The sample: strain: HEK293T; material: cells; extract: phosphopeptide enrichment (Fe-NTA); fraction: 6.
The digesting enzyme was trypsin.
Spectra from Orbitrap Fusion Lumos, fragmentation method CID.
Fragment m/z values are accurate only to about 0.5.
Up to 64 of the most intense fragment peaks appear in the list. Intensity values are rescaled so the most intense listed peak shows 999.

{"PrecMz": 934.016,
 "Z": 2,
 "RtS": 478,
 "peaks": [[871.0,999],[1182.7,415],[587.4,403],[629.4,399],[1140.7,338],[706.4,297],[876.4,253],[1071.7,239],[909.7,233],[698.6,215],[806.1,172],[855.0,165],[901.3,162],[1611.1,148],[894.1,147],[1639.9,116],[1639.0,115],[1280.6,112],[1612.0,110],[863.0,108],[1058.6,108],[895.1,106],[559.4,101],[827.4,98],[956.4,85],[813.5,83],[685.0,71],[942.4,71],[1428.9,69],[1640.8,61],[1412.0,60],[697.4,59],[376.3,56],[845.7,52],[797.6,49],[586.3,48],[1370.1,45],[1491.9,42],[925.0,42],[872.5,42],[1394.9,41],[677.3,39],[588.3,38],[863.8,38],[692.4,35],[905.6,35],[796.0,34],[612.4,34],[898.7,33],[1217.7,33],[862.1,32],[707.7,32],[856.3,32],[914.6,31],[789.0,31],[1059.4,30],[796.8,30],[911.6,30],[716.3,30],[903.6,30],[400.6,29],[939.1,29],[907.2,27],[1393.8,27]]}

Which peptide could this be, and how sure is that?
[+229.1629]-K[+229.1629]PEEES[+79.9663]PRK[+229.1629] (99%)

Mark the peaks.
1182.7 y(8)-H3PO4+, 587.4 b(1)+, 629.4 y(3)+, 1140.7 b(6)-H3PO4+, 1071.7 b(5)+, 698.6 y(4)-H3PO4+, 1280.6 y(8)+, 559.4 a(1)+, 827.4 y(5)-H3PO4+, 956.4 y(6)-H3PO4+, 813.5 b(3)+, 942.4 b(4)+, 697.4 b(8)-H3PO4++, 376.3 y(1)+, 1491.9 b(8)+, 925.0 precursor-H2O++, 588.3 b(1)+ 13C, 612.4 y(3)-NH3+, 914.6 a(4)+, 1393.8 b(8)-H3PO4+

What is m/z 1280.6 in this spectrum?
The annotation at m/z 1280.6 is y(8)+, which stands for the last 8 residues (PEEESPRK), charge 1+.